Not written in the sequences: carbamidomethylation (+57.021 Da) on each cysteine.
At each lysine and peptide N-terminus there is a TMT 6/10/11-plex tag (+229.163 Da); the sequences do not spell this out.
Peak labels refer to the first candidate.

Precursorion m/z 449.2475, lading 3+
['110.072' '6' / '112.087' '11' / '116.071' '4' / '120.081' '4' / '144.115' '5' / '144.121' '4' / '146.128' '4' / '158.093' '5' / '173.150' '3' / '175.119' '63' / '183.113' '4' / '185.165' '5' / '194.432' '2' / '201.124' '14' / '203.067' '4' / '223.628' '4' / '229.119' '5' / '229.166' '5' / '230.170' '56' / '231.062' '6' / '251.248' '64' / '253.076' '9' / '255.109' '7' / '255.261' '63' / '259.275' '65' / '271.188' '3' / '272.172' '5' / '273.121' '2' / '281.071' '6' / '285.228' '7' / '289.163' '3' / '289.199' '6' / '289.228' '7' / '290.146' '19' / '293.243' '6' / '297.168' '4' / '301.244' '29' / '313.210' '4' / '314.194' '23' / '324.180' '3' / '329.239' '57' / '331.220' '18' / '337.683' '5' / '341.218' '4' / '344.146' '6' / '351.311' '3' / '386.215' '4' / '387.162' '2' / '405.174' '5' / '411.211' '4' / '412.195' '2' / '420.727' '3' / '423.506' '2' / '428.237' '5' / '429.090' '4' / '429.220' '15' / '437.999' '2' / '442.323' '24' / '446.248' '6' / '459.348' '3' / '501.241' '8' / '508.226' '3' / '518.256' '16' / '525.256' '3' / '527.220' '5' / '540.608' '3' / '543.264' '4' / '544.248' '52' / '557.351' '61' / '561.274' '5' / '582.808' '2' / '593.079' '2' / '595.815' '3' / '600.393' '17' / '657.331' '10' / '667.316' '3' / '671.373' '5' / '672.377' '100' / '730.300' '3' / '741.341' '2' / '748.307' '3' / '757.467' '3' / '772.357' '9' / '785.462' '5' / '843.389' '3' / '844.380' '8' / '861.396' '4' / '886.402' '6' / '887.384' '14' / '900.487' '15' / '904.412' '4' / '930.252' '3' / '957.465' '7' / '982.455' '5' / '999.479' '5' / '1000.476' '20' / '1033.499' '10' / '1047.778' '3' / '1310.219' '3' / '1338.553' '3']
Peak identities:
m/z 672.38: b4
m/z 175.12: y1
m/z 557.35: b3
m/z 329.24: b1
m/z 230.17: whole tag
m/z 544.25: y4-NH3
m/z 301.24: a1
m/z 442.32: b2
m/z 314.19: y2-NH3
m/z 1000.48: y8-NH3
m/z 331.22: y2
m/z 429.22: y3-NH3
m/z 900.49: b6
m/z 887.38: y7-NH3
m/z 201.12: internal-ID-CO
m/z 112.09: immonium R-NH3
m/z 657.33: y5-NH3
m/z 772.36: y6-NH3
m/z 344.15: internal-IDD
m/z 231.06: internal-DD
m/z 446.25: y3
m/z 886.40: y7-H2O
m/z 785.46: b5
m/z 158.09: y1-NH3
m/z 337.68: y5++
m/z 428.24: y3-H2O
m/z 561.27: y4
m/z 229.12: internal-ID
m/z 999.48: y8-H2O
m/z 904.41: y7
m/z 223.63: y3++
m/z 203.07: internal-DD-CO
m/z 313.21: y2-H2O
m/z 543.26: y4-H2O
m/z 757.47: a5
m/z 387.16: internal-DDR
Candidates, best first:
- VIDDIDDRR (confidence 99%)
PTMs: only the fixed ones | Molecular formula: C53[13C]4H97N16[15N]O20 | Backbone bonds with an ion: 8 of 8 | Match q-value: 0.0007

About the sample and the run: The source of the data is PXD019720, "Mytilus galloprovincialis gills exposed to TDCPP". The sample was taken from Mytilus galloprovincialis. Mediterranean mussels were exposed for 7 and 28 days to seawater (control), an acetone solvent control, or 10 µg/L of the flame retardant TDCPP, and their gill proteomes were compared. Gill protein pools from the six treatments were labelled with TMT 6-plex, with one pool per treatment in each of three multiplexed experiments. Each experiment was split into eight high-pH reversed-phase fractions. Recorded for this sample: run type: fraction series; material: gills; mixed conditions: control, solvent control (acetone) and TDCPP 10 µg/L at 7 and 28 days; extract: high pH reversed-phase peptide fraction; fraction: fraction 1. The protein sample was treated with trypsin for digestion. Source instrument: LTQ Orbitrap Elite.